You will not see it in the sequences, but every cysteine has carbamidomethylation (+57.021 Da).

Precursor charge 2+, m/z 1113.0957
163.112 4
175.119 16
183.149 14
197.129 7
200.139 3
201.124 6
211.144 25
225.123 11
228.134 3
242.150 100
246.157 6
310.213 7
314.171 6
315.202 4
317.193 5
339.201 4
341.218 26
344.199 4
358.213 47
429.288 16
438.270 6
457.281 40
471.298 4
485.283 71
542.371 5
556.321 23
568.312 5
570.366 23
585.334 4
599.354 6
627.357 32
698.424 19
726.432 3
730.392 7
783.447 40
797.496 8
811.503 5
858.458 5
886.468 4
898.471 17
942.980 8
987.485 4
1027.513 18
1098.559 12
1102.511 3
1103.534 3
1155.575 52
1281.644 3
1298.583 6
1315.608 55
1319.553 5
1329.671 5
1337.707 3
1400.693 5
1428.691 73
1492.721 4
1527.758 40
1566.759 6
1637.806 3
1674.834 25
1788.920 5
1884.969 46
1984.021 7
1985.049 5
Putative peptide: IQVPLFVLCGAEDGVAAPAAAR
Conf.: very high, 99%
Not ruled out: nothing close
Theoretical neutral mass: 2224.1674 Da
Precursor error: +4.2 ppm
Intensity explained: 87%
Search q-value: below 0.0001
Protein: Lysophospholipase AgmH (agmH, Q1D3G9)
Matched peaks: y1 at 175.119 | int PL-CO at 183.149 | int VP at 197.129 | int QV-CO at 200.139 | int PL at 211.144 | b2-NH3 at 225.123 | int QV at 228.134 | b2 at 242.150 | y2 at 246.157 | int VPL at 310.213 | y3 at 317.193 | int VAAP at 339.201 | b3 at 341.218 | int PLF at 358.213 | b4 at 438.270 | int VPLF at 457.281 | y5 at 485.283 | y6 at 556.321 | int PLFVL at 570.366 | y7 at 627.357 | b6 at 698.424 | y8 at 726.432 | int PLFVLC at 730.392 | y9 at 783.447 | b7 at 797.496 | y10 at 898.471 | y19++ at 942.980 | y11 at 1027.513 | y12 at 1098.559 | y13 at 1155.575 | y14-NH3 at 1298.583 | y14 at 1315.608 | y15 at 1428.691 | y16 at 1527.758 | y17 at 1674.834 | y19 at 1884.969 | y20 at 1984.021

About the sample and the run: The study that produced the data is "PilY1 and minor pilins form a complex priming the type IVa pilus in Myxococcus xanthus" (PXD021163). Species of origin: Myxococcus xanthus DK 1622. Sample conditions: strain: DK1622 derivative. enzyme=trypsin. The peptides were measured on Q Exactive.